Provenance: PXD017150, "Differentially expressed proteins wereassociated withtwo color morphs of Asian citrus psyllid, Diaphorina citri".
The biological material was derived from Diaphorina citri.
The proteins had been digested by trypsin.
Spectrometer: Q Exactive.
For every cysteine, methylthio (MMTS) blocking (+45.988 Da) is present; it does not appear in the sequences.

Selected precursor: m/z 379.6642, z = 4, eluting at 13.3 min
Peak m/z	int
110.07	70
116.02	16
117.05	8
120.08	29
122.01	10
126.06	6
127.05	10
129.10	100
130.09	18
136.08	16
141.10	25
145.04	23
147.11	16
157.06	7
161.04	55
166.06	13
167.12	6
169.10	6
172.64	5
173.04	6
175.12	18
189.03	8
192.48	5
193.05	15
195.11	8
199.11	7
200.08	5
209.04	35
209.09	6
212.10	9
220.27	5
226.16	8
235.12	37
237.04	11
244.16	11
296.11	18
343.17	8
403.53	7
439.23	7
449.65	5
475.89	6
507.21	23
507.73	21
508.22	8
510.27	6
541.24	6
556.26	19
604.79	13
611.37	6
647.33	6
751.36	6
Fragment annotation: 129.10 -> y1-H2O, 110.07 -> Imm-H, 209.04 -> a2, 507.21 -> y4, 507.73 -> y8²⁺, 556.26 -> y9²⁺, 296.11 -> y2, 130.09 -> y1-NH3, 147.11 -> y1, 604.79 -> y10²⁺, 237.04 -> b2, 403.53 -> y10³⁺
Proposed sequence: SCAPPHQNKPNCK (prob. 0.99)
Mass error: +1.7 ppm | Explained intensity: 44% | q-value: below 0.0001 | Source protein: Uncharacterized protein LOC103505958 (LOC103505958, A0A1S3CVH1) | Measured neutral mass: 1514.628 Da | Order not shown by the fragments: S1-C2, H6-K9, P10-N11